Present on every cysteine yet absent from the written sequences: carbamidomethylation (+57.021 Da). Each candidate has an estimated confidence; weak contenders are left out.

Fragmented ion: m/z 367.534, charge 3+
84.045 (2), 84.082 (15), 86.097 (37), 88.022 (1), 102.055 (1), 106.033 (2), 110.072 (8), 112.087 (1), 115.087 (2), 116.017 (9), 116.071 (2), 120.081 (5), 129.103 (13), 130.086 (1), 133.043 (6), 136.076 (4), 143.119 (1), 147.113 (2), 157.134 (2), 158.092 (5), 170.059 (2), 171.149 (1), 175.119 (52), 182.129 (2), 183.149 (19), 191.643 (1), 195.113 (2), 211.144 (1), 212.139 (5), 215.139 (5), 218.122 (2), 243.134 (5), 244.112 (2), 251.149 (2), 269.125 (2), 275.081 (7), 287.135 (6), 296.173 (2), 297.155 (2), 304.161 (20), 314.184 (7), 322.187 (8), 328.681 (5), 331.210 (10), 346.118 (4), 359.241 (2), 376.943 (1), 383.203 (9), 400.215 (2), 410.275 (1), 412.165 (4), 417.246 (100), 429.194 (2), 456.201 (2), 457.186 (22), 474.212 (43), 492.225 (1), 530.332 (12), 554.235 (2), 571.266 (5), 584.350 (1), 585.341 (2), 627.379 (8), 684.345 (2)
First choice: KANCPIIER
Reliability: 99%
PTMs: only the fixed ones; Elemental formula: C46H81N15O14S; Calculated mass: 1099.5808 Da; Share of listed intensity explained: 77%; Bond coverage: 6 of 8; Protein match: Small ribosomal subunit protein uS7 domain-containing protein (BJF96_g4086, A0A2J8ECA0); Position in protein: 71-79; Neutral mass: 1099.580 Da
Assigned peaks:
84.045,Imm-E-H2O
84.082,Imm-K-NH3
86.097,Imm-L/I
102.055,Imm-E
112.087,Imm-R-NH3
133.043,Imm-C(cam)
158.092,y1-NH3
175.119,y1
182.129,b2-H2O
183.149,internal PI-CO
211.144,internal PI
215.139,internal IE-CO
243.134,internal IE
275.081,internal NC
287.135,y2-NH3
296.173,b3-H2O
297.155,b3-NH3
304.161,y2
314.184,b3
346.118,internal ANC
400.215,y3-NH3
417.246,y3
456.201,b4-H2O
457.186,b4-NH3
474.212,b4
530.332,y4
554.235,b5-NH3
571.266,b5
627.379,y5
684.345,b6

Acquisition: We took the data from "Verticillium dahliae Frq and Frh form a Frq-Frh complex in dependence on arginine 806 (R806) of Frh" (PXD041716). Species: Verticillium dahliae JR2. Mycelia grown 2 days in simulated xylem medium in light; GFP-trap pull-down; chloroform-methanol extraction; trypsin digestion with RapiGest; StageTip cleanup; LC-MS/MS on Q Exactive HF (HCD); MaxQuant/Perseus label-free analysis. Sample conditions: strain: JR2; material: mycelium; medium: simulated xylem medium; time: 2 days; extract: GFP pull-down eluate. Proteins were proteolysed with trypsin. Mass spectrometer used: Q Exactive HF. Fragment peaks have been charge-reduced to 1+ wherever their charge could be determined.